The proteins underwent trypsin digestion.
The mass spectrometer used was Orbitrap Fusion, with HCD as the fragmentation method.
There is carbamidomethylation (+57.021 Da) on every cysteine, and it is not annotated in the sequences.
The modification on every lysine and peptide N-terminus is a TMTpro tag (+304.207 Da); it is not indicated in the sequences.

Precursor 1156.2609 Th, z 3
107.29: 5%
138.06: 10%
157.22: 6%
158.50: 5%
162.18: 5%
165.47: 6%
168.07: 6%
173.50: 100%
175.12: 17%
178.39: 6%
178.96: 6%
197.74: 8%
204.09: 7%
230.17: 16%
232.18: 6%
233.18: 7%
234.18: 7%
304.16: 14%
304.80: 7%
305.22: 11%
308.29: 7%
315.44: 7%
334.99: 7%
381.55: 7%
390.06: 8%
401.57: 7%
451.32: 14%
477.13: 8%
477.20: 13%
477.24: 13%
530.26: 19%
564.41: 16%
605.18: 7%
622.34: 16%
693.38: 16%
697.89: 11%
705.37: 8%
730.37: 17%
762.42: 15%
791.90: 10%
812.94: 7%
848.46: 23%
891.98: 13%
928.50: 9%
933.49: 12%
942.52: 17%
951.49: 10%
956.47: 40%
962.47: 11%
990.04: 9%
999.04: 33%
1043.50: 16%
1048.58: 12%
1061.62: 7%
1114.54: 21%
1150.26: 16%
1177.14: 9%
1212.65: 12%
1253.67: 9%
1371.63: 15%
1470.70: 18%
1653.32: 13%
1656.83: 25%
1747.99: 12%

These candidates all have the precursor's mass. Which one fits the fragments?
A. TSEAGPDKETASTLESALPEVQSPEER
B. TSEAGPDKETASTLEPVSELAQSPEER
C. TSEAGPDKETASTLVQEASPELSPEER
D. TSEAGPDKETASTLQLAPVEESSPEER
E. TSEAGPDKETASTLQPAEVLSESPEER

Choice C (TSEAGPDKETASTLVQEASPELSPEER).

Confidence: 99%
Fragment assignments:
175.12,y1
304.16,y2
530.26,y4
730.37,y6
956.47,y8
1043.50,y9
1114.54,y10
1371.63,y12
1470.70,y13
622.34,b3
693.38,b4
962.47,b7
697.89,b8++
762.42,b9++
812.94,b10++
848.46,b11++
891.98,b12++
999.04,b14++
1048.58,b15++
1177.14,b17++
1212.65,b18++
933.49,b13-H2O++
990.04,b14-H2O++
1150.26,parent-H2O+++
305.22,whole tag